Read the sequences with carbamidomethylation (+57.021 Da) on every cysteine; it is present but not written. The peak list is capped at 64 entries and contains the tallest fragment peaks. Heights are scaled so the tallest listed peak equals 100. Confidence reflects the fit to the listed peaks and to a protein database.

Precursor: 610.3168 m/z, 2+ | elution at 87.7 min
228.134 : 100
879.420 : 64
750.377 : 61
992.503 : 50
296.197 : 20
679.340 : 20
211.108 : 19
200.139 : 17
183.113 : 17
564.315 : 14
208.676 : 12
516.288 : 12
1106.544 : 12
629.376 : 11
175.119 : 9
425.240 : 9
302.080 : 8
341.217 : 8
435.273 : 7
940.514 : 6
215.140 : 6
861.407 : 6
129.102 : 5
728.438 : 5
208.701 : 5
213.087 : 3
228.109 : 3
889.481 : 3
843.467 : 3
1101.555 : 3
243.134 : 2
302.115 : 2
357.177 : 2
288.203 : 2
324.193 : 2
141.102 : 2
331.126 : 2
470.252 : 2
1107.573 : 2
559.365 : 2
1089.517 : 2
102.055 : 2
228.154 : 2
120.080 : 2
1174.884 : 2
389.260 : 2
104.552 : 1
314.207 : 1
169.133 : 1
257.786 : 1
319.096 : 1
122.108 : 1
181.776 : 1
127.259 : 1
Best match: LNIEADEFLR (prob. 99%)
PTMs: none | Monoisotopic mass: 1218.6245 Da | Matched intensity: 73% | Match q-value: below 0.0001 | Protein match: Transcriptional regulator (BSQ49_00880, A0A3Q8CWW5) | Position in protein: 53-62 | Protein's organism: Liquorilactobacillus hordei | Observed mass: 1218.619 Da
What each peak is: y(1) 175.119, y(2) 288.203, y(3) 435.273, y(4) 564.315, y(5) 679.340, y(6) 750.377, y(7) 879.420, y(8) 992.503, y(9) 1106.544, b(2) 228.134, b(3) 341.217, y(7)-H2O 861.407, y(9)-NH3 1089.517, b(2)-NH3 211.108, b(3)-NH3 324.193, a(2) 200.139, IE-CO internal 215.140, IE internal 243.134, NIE internal 357.177, imm(E) 102.055, imm(F) 120.080

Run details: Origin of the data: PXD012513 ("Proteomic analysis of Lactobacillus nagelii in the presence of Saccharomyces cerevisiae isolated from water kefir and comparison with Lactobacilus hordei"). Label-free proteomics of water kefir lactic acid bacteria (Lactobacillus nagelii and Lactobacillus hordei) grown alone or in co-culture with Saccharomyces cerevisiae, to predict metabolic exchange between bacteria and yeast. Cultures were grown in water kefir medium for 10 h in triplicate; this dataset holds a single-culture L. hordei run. Cultures TCA-precipitated, acetone washed, urea lysis with glass-bead disruption, DTT reduction, chloroacetamide alkylation, trypsin digestion, C18 desalting; nanoLC C18 120 min gradient on Q Exactive HF, data-dependent HCD, label-free. Experimental condition: organism: Liquorilactobacillus hordei; strain: TMW 1.1822; material: whole culture cells; treatment: none (single culture); time: 10 hour; medium: water kefir medium. Proteolysis: trypsin. Data were collected with HCD fragmentation on Q Exactive HF.